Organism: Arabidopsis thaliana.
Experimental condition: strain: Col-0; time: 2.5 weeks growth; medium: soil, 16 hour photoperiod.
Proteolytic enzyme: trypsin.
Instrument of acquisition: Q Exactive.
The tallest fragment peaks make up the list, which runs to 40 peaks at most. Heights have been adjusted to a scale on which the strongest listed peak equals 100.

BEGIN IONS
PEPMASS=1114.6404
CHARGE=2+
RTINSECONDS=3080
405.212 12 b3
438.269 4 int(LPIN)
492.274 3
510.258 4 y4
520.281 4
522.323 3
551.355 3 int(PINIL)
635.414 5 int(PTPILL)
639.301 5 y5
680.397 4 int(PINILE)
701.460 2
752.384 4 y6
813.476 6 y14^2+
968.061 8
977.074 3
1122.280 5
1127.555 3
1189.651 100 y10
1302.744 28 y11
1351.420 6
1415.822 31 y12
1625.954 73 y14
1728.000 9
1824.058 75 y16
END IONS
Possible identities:
1. YIQPTPILLPINILEDFTK: 0.90
Modified residues: none | Intensity explained: 89% | Bonds covered: 8 of 18 | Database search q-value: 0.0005 | Source protein: ATP synthase subunit a, chloroplastic (atpI, P56758) | Residues whose order the peaks leave open: Y1-Q3, P4-T5, P6-I7, P10-I13, D16-K19